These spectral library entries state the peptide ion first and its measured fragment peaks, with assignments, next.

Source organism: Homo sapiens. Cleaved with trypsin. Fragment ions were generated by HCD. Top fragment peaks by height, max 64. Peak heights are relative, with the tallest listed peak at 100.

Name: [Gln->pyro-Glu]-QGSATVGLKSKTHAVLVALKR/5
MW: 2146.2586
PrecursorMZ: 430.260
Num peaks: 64
129.103 61
131.082 30
141.066 16 a2
143.118 23
169.062 30 b2
171.113 7
173.129 99
175.120 36 y1
185.165 59
201.124 30
208.954 75
210.950 33
213.160 49
219.134 79
244.171 16 y4^2+
256.093 16 b3
281.125 27
293.706 8 y5^2+
299.137 7
300.192 14
303.214 25 y2
318.922 13
320.920 31
336.222 8 y9^3+
342.019 8
350.247 8 y6^2+
359.029 17
360.030 43
361.027 30
369.906 9 y10^3+
393.247 13
404.653 18
406.011 23
406.262 29
410.167 15 b5-18
412.244 15
413.277 7
415.037 15
416.299 53 y3
435.300 14 y8^2+
456.042 41
456.293 50
461.778 15
469.550 24
473.802 8
484.313 18 y13^3+
487.337 100 y4
503.833 8 y9^2+
511.813 7
518.321 18
541.014 72 y15^3+
541.349 84 y15^3+ iso1
542.834 15
554.352 22 y10^2+
567.854 23
574.046 25
574.373 31
586.405 56 y5
608.054 18
661.918 18 y12^2+
699.489 61 y6
726.466 9
798.559 21 y7
869.595 16 y8
Probability: 0.99